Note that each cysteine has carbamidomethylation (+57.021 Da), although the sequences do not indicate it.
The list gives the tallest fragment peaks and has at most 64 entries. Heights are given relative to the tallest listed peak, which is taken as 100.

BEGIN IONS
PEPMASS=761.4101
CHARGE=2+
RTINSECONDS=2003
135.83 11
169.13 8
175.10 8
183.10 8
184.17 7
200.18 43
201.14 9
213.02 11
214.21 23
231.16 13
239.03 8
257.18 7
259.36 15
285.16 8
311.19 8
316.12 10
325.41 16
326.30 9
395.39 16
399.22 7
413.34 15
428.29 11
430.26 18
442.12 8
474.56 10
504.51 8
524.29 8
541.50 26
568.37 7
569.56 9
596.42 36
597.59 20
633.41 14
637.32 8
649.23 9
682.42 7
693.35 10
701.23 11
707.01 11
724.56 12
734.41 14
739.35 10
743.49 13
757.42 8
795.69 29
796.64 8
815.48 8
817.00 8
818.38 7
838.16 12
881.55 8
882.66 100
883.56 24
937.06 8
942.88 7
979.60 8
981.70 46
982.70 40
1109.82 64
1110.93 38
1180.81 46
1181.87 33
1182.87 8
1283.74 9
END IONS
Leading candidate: AAAQAQVSAQPAGPVR
Confidence in the match: 0.99
PTMs: none; Monoisotopic mass: 1520.8059 Da; Matched intensity: 53%; Bonds covered: 9 of 15; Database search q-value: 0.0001; Protein: DUF4388 domain-containing protein (DR_2182, Q9RSE2); Species: Deinococcus radiodurans; Observed mass: 1520.806 Da; Order taken from the database: P11-A12, G13-R16
Peak annotations:
m/z 214.21: b3
m/z 257.18: y2-NH3
m/z 325.41: b4-NH3
m/z 395.39: b5-H2O
m/z 413.34: b5
m/z 428.29: y4
m/z 442.12: y9^2
m/z 541.50: b6
m/z 596.42: y6
m/z 724.56: y7
m/z 795.69: y8
m/z 796.64: y8 iso1
m/z 882.66: y9
m/z 883.56: y9 iso1
m/z 981.70: y10
m/z 1109.82: y11
m/z 1110.93: y11 iso1
m/z 1180.81: y12
m/z 1181.87: y12 iso1

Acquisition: Digestion of the proteins employed trypsin. Fragmentation technique: HCD. Expect fragment mass errors of up to 0.5 m/z.